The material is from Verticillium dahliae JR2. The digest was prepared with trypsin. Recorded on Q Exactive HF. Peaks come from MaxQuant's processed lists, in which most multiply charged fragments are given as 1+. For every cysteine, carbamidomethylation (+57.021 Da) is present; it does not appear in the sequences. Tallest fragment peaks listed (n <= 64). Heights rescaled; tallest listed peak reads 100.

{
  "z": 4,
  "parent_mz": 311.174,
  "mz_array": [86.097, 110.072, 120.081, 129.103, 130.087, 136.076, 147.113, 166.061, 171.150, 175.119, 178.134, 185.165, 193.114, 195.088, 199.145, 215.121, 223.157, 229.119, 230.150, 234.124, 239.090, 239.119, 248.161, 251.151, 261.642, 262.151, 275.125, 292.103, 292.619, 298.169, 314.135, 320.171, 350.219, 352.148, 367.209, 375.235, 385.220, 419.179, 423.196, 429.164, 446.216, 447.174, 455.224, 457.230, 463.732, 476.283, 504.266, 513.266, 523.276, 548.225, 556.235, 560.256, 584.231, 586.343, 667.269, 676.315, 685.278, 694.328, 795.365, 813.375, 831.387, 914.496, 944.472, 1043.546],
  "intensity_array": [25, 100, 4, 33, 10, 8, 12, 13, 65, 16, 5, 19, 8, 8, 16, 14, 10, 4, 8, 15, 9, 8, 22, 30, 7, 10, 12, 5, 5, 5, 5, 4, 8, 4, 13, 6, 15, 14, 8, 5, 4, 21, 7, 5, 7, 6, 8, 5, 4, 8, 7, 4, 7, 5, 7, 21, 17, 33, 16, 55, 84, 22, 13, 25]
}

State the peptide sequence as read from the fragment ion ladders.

The precursor is at m/z 311.174, its charge is 4+, and its neutral mass is 1240.667 Da.

Series: y; read from: C-terminus; start: water plus a proton (19.018):
y1 147.113: +128.095 = K
y2 248.161: +101.048 = T
y3 385.220: +137.059 = H
y(n) 694.328: +309.108 = residues left unassigned
y(n) 831.387: +137.059 = H
y(n) 944.472: +113.085 = L/I
y(n) 1043.546: +99.074 = V
Interval from the last y ion to the full peptide (MH+): 198.13 = tentatively V + V

These steps get as far as (198.13 Da)VLH(309.108 Da)HTK, leaving the gaps open. Mass does not tell L from I, so L stands for either.

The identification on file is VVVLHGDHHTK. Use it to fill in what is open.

198.13 Da is VV, whose residues add up to 198.137.
309.108 Da is GDH, whose residues add up to 309.107.
The peptide's calculated mass is 1240.668 Da.

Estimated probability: 99%
Fragment annotation: 110.072 imm H; 831.387 y7; 171.150 a2; 813.375 y7-H2O; 129.103 y1-H2O; 694.328 y6; 251.151 int LH; 86.097 imm L/I; 1043.546 y9; 248.161 y2; 447.174 int HGDH; 676.315 y6-H2O; 199.145 b2; 385.220 y3; 944.472 y8; 367.209 y3-H2O; 275.125 int HH; 147.113 y1; 130.087 y1-NH3; 223.157 int LH-CO; 195.088 int HG; 230.150 y2-H2O; 423.196 int LHGD; 350.219 int VLH; 504.266 y4-H2O; 193.114 y3^2+; 463.732 y8-H2O^2+; 261.642 y4^2+; 513.266 y9-H2O^2+